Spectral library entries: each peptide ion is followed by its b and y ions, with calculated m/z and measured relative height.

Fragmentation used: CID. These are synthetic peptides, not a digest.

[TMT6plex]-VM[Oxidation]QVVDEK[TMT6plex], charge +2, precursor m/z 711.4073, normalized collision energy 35
329.239	11	b1
376.276	22	y1
505.318	100	y2
604.333	11	b3
620.345	11	y3
719.414	11	y4
818.482	11	y5
917.496	56	b6

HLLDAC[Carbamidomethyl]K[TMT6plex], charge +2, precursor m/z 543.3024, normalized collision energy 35
251.150	51	b2
361.689	2	y4 2+
364.234	10	b3
376.276	18	y1
418.231	1	y5 2+
474.773	12	y6 2+
479.261	21	b4
536.306	17	y2
550.298	5	b5
607.344	26	y3
710.329	6	b6
722.370	39	y4
835.455	100	y5
948.539	8	y6

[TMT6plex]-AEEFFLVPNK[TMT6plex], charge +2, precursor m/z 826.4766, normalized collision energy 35
301.207	2	b1
376.276	13	y1
430.250	8	b2
490.319	3	y2
559.292	11	b3
587.371	100	y3
686.440	19	y4
706.361	11	b4
799.524	16	y5
853.429	12	b5
946.592	6	y6
966.513	21	b6
1065.582	34	b7
1093.661	4	y7
1222.703	1	y8

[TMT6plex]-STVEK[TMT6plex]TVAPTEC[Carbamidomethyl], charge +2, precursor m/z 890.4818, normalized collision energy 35
308.091	2	y2
317.202	2	b1
409.139	2	y3
418.250	3	b2
506.192	33	y4
517.318	4	b3
552.837	22	b6 2+
577.229	14	y5
602.371	33	b7 2+
637.890	89	b8 2+
646.361	13	b4
676.297	1	y6
681.860	2	y10 2+
686.416	5	b9 2+
732.384	2	y11 2+
736.940	24	b10 2+
777.345	3	y7
801.461	100	b11 2+
1003.619	9	b5
1104.667	11	b6
1134.603	10	y8
1203.735	33	b7
1263.645	5	y9
1274.772	74	b8
1362.714	3	y10
1463.761	2	y11
1601.915	1	b11

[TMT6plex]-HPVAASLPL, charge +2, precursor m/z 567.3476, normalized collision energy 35
229.155	54	y2
317.697	2	b4 2+
342.239	3	y3
353.216	9	b5 2+
367.229	5	b1
396.732	13	b6 2+
429.271	1	y4
453.274	8	b7 2+
501.800	23	b8 2+
571.345	1	y6
634.387	2	b4
705.424	4	b5
767.466	1	y8
792.457	5	b6
905.541	100	b7

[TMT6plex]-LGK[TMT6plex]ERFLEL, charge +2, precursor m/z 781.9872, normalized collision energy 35
343.254	8	b1
400.276	2	b2
443.792	4	b4 2+
521.297	1	y4
521.842	28	b5 2+
582.353	7	y7 2+
595.377	16	b6 2+
610.864	8	y8 2+
651.919	25	b7 2+
677.398	32	y5
716.440	100	b8 2+
757.534	9	b3
806.441	5	y6
886.576	28	b4
1042.677	1	b5
1163.699	3	y7
1220.720	24	y8
1302.830	1	b7

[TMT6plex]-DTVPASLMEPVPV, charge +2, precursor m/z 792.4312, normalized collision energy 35
345.197	21	b1
411.260	20	y4
446.245	1	b2
540.303	6	y5
545.313	41	b3
642.366	5	b4
671.343	11	y6
713.403	10	b5
784.427	6	y7
800.435	3	b6
871.459	4	y8
913.519	11	b7
1039.549	46	y10
1044.560	20	b8
1173.602	58	b9
1239.665	18	y12
1369.724	100	b11

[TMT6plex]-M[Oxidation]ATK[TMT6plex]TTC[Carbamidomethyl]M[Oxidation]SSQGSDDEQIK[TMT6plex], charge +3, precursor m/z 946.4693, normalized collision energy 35
376.276	67	y1
617.418	33	y3
746.461	100	y4
795.391	33	b10 2+
859.420	33	b11 2+
861.488	67	y5
915.906	33	y14 2+
931.447	33	b13 2+
1046.474	100	b15 2+
1110.995	33	b16 2+
1120.568	67	y8
1175.024	33	b17 2+
1231.566	100	b18 2+